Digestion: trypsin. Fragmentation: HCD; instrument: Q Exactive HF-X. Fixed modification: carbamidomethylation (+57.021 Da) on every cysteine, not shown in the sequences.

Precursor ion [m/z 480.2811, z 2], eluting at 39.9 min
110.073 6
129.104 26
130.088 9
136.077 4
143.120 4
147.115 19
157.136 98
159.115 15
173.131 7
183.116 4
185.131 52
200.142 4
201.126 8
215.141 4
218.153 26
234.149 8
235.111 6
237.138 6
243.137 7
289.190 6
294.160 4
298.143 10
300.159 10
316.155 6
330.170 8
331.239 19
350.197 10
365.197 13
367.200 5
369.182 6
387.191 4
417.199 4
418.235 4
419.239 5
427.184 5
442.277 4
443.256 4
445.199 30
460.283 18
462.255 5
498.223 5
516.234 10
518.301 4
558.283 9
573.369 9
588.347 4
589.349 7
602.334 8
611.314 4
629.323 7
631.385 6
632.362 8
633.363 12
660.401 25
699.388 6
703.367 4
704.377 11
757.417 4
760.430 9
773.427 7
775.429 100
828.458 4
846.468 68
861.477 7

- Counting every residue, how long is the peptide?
  The peptide has 9 residues.

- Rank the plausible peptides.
  LADSIEIAK
Conf.: secure
Other possibilities: n/a

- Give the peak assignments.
  129.104,y1-H2O
130.088,y1-NH3
147.115,y1
157.136,a2
185.131,b2
200.142,y2-H2O
201.126,y2-NH3
215.141,internal-IE-CO
218.153,y2
243.137,internal-IE
298.143,internal-DSI-H2O
300.159,b3
316.155,internal-DSI
330.170,internal-SIE
331.239,y3
369.182,b4-H2O
387.191,b4
442.277,y4-H2O
443.256,y4-NH3
445.199,internal-DSIE
460.283,y4
573.369,y5
611.314,b6-H2O
629.323,b6
660.401,y6
757.417,y7-H2O
775.429,y7
828.458,y8-H2O
846.468,y8

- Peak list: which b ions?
  b2, b3, b4 and b6.